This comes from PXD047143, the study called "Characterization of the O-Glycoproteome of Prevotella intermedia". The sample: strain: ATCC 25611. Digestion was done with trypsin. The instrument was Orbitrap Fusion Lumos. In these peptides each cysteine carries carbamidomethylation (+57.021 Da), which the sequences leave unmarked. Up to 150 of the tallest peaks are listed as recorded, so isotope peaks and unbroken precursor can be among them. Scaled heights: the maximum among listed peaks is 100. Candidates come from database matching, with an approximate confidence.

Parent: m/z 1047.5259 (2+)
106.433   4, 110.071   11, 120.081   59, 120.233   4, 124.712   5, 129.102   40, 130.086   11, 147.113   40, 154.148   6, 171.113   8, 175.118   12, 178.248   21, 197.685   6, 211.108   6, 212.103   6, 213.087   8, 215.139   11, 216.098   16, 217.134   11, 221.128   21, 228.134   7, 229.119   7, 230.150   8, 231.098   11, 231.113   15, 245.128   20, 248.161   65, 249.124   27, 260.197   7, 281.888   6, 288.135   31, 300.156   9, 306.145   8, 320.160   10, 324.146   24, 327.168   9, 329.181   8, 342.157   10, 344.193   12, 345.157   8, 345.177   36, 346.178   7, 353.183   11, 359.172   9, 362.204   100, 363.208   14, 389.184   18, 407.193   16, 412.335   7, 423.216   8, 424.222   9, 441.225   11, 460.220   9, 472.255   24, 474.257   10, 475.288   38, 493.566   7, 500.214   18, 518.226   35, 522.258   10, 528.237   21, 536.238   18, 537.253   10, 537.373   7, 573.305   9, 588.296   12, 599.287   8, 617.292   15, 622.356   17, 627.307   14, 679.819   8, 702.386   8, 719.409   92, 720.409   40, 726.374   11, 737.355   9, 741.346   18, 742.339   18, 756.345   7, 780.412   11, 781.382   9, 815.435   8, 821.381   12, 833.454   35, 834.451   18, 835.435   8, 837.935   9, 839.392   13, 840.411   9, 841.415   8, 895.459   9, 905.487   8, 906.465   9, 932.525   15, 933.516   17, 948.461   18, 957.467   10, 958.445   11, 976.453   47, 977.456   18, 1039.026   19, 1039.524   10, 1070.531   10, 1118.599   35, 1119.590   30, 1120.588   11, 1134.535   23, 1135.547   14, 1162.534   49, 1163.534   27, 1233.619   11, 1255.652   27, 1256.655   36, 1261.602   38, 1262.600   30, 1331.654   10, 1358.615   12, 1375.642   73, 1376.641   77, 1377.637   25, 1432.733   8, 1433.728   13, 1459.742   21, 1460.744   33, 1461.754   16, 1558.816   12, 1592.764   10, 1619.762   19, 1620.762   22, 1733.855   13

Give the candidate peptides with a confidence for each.
GTFTEVGFHWVNPFINTK
Match confidence: confident

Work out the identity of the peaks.
  147.113 y1
  248.161 y2
  362.204 y3
  475.288 y4
  622.356 y5
  719.409 y6
  833.454 y7
  932.525 y8
  1118.599 y9
  1255.652 y10
  1459.742 y12
  1558.816 y13
  306.145 b3
  407.193 b4
  536.238 b5
  839.392 b8
  976.453 b9
  1162.534 b10
  1261.602 b11
  1375.642 b12
  1619.762 b14
  129.102 y1-H2O
  130.086 y1-NH3
  230.150 y2-H2O
  344.193 y3-H2O
  345.177 y3-NH3
  702.386 y6-NH3
  815.435 y7-H2O
  835.435 y14-H2O^2
  288.135 b3-H2O
  389.184 b4-H2O
  518.226 b5-H2O
  617.292 b6-H2O
  821.381 b8-H2O
  958.445 b9-H2O
  1358.615 b12-NH3
  679.819 b12-NH3^2
  948.461 a9
  1134.535 a10
  211.108 int EV-H2O
  212.103 int NP
  213.087 int TE-H2O
  216.098 int NT
  217.134 int PF-CO
  221.128 int TF-CO
  228.134 int IN
  229.119 int EV
  231.098 int TE
  231.113 int TF-H2O
  245.128 int PF
  249.124 int TF
  324.146 int HW
  329.181 int INT
  342.157 int GFH
  359.172 int NPF
  423.216 int HWV
  441.225 int VGFH
  472.255 int NPFI
  528.237 int GFHW
  537.253 int HWVN
  573.305 int PFINT
  110.071 immonium H
  120.081 immonium F
  346.178 y3-NH3 13C
  363.208 y3 13C
  720.409 y6 13C
  834.451 y7 13C
  977.456 b9 13C
  1135.547 a10 13C
  1163.534 b10 13C
  1256.655 y10 13C
  1262.600 b11 13C
  1376.641 b12 13C
  1377.637 b12 13C2
  1460.744 y12 13C
  1461.754 y12 13C2
  1620.762 b14 13C